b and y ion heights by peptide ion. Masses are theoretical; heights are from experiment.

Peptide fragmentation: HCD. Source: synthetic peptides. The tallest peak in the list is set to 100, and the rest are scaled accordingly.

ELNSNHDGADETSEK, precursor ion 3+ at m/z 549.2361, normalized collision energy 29
147.1128 23% (y1)
243.1339 4% (b2)
354.6559 4% (y6²⁺)
363.1874 13% (y3)
464.2351 33% (y4)
544.7281 22% (y10²⁺)
593.2777 17% (y5)
601.7496 23% (y11²⁺)
645.2656 61% (y12²⁺)
702.2871 100% (y13²⁺)
708.3046 39% (y6)
758.8292 6% (y14²⁺)
779.3417 5% (y7)
836.3632 18% (y8)
951.3901 14% (y9)

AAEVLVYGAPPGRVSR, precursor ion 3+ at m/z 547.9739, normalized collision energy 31
143.0815 22% (b2)
175.1190 5% (y1)
272.1241 33% (b3)
371.1925 17% (b4)
384.7274 21% (y7²⁺)
420.2459 6% (y8²⁺)
448.7567 43% (y9²⁺)
484.2766 10% (b5)
530.2883 100% (y10²⁺)
579.8226 81% (y11²⁺)
583.3450 3% (b6)
636.3646 90% (y12²⁺)
685.8988 34% (y13²⁺)
750.4201 24% (y14²⁺)
785.9387 4% (y15²⁺)
896.5061 3% (y9)
1059.5695 1% (y10)

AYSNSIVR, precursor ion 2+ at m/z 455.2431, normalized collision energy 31
175.1190 8% (y1)
235.1077 14% (b2)
274.1874 5% (y2)
322.1397 1% (b3)
387.2714 4% (y3)
419.7245 1% (y7²⁺)
474.3035 12% (y4)
588.3464 16% (y5)
675.3784 100% (y6)
838.4418 5% (y7)

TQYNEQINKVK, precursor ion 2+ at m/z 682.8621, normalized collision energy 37
147.1128 18% (y1)
230.1135 100% (b2)
246.1812 15% (y2)
374.2762 12% (y3)
393.1768 8% (b3)
429.7558 1% (y7²⁺)
486.7773 3% (y8²⁺)
488.3191 26% (y4)
507.2198 3% (b4)
568.3090 7% (y9²⁺)
601.4032 17% (y5)
632.3383 1% (y10²⁺)
636.2624 5% (b5)
729.4617 14% (y6)
764.3210 2% (b6)
858.5043 15% (y7)
877.4050 2% (b7)
972.5472 29% (y8)
1135.6106 41% (y9)
1218.6113 1% (b10)

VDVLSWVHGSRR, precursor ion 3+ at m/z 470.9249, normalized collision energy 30
175.1190 7% (y1)
215.1026 22% (b2)
238.1404 1% (y4²⁺)
306.6699 4% (y5²⁺)
314.1711 7% (b3)
356.2041 4% (y6²⁺)
449.2437 9% (y7²⁺)
475.2736 3% (y4)
492.7597 54% (y8²⁺)
549.3018 69% (y9²⁺)
598.8360 89% (y10²⁺)
612.3325 4% (y5)
656.3495 100% (y11²⁺)
711.4009 1% (y6)
984.5122 1% (y8)

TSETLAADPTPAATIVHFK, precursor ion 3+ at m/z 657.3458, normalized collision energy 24
147.1128 14% (y1)
189.0870 18% (b2)
294.1812 7% (y2)
318.1296 11% (b3)
419.1772 19% (b4)
431.2401 10% (y3)
443.7609 4% (y8²⁺)
492.2873 100% (y9²⁺)
530.3085 8% (y4)
532.2613 14% (b5)
542.8111 5% (y10²⁺)
591.3375 56% (y11²⁺)
603.2985 11% (b6)
648.8510 35% (y12²⁺)
674.3356 6% (b7)
684.3695 35% (y13²⁺)
719.8881 69% (y14²⁺)
744.4403 10% (y6)
776.4301 25% (y15²⁺)
789.3625 15% (b8)
826.9540 22% (y16²⁺)
891.4753 21% (y17²⁺)
983.5673 59% (y9)
987.4630 6% (b10)
1181.6677 15% (y11)

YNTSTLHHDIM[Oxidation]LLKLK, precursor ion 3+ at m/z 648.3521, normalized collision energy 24
278.1135 33% (b2)
379.1612 8% (b3)
437.7933 2% (y7²⁺)
535.2385 2% (b9²⁺)
563.8363 5% (y9²⁺)
632.3657 9% (y10²⁺)
739.4316 10% (y12²⁺)
782.9476 36% (y13²⁺)
833.4714 100% (y14²⁺)
890.4929 30% (y15²⁺)
898.9718 7% (b15²⁺)

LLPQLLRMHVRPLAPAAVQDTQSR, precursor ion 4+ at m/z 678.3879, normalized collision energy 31
175.1190 11% (y1)
227.1754 12% (b2)
262.1510 4% (y2)
390.2096 4% (y3)
491.2572 20% (y4)
606.2842 28% (y5)
678.3655 100% (y18³⁺)
734.3428 37% (y6)
796.4412 8% (y21³⁺)
820.0031 5% (b14²⁺)
828.7921 78% (y22³⁺)
833.4112 7% (y7)
866.4868 4% (y23³⁺)
904.0480 9% (b16²⁺)
939.5665 23% (b17²⁺)
989.1008 4% (b18²⁺)
1072.5382 3% (y10)
1353.7122 2% (y13)

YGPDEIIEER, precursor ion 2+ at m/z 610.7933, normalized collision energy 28
175.1190 3% (y1)
221.0921 6% (b2)
304.1616 8% (y2)
318.1448 1% (b3)
433.2041 12% (y3)
452.2245 1% (y7²⁺)
500.7509 100% (y8²⁺)
529.2617 19% (y9²⁺)
546.2882 29% (y4)
562.2144 4% (b5)
659.3723 22% (y5)
675.2985 2% (b6)
788.4149 17% (y6)
903.4418 15% (y7)
917.4251 1% (b8)
1000.4946 12% (y8)
1057.5160 19% (y9)

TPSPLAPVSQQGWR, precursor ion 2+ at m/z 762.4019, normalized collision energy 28
175.1190 16% (y1)
199.1077 28% (b2)
286.1397 22% (b3)
479.2487 16% (y8²⁺)
496.2766 9% (b5)
514.7672 12% (y9²⁺)
567.3137 23% (b6)
619.8356 53% (y11²⁺)
663.3517 17% (y12²⁺)
711.8781 15% (y13²⁺)
957.4901 100% (y8)
1028.5272 39% (y9)
1238.6641 20% (y11)
1325.6960 17% (y12)

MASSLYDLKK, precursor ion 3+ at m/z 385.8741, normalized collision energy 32
147.1128 49% (y1)
194.6496 15% (y3²⁺)
203.0849 33% (b2)
252.1630 4% (y4²⁺)
275.2078 66% (y2)
290.1169 8% (b3)
333.6947 8% (y5²⁺)
377.1489 2% (b4)
388.2918 55% (y3)
390.2367 10% (y6²⁺)
433.7527 13% (y7²⁺)
477.2687 14% (y8²⁺)
503.3188 69% (y4)
505.2548 4% (b9²⁺)
512.7873 3% (y9²⁺)
666.3821 100% (y5)
779.4662 32% (y6)
866.4982 29% (y7)
953.5302 9% (y8)

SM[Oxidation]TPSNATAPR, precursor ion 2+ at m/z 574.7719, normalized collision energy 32
175.1190 3% (y1)
235.0747 46% (b2)
272.1717 10% (y2)
336.1224 17% (b3)
343.2088 5% (y3)
407.2143 13% (y8²⁺)
444.2565 8% (y4)
457.7382 10% (y9²⁺)
515.2936 7% (y5)
629.3365 7% (y6)
716.3686 11% (y7)
813.4213 100% (y8)
914.4690 33% (y9)

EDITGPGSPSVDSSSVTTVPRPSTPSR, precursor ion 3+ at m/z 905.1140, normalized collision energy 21
245.0768 5% (b2)
358.1609 6% (b3)
449.2487 4% (y8²⁺)
459.2086 9% (b4)
516.2300 8% (b5)
599.8306 2% (y11²⁺)
613.2828 1% (b6)
670.3043 3% (b7)
757.3363 17% (b8)
779.9128 5% (y15²⁺)
837.4263 10% (y16²⁺)
886.9605 2% (y17²⁺)
930.4765 2% (y18²⁺)
979.0029 100% (y19²⁺)
1022.5189 11% (y20²⁺)
1051.0297 6% (y21²⁺)
1099.5560 57% (y22²⁺)
1128.0668 36% (y23²⁺)
1178.5906 18% (y24²⁺)